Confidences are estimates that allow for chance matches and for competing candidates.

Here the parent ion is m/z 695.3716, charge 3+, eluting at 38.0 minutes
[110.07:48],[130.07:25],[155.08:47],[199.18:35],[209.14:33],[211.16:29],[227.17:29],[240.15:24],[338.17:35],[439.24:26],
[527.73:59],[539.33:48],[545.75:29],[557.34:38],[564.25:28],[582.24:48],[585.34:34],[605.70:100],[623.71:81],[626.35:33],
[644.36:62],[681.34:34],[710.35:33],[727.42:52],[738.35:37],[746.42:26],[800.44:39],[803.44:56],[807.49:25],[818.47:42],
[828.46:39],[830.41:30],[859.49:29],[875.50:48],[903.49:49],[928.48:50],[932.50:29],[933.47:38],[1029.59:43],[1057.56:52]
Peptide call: RVTLSSTTGPGVEVDTHVTK [very likely, 90%]
Chemical formula: C88H150N26O32; Matched intensity: 31%; Bond coverage: 6 of 19; From protein: Large ribosomal subunit protein uL1 (rplA, Q9LAK5); Location: 211-230; Species: Corynebacterium glutamicum; Precursor neutral mass: 2083.093 Da; Order not shown by the fragments: R1-S5, T7-G9, P10-G11, E13-D15, T16-K20
Fragment annotation:
b5-H2O: 539.33
b5: 557.34
y5: 585.34
b6-H2O: 626.35
b6: 644.36
b7-H2O: 727.42
b8-H2O: 828.46
a9: 875.50
b9: 903.49
y8: 928.48
b11: 1057.56

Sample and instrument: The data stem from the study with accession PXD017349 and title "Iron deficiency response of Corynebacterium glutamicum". The analysed material came from Corynebacterium glutamicum ATCC 13032. Sample details: strain: ATCC 13032; genotype: wild type; material: cells; medium: glucose minimal medium; time: late exponential phase; treatment: regular iron; dose: 36 µM iron. Digestion was done with trypsin. Spectrometer: TripleTOF 6600.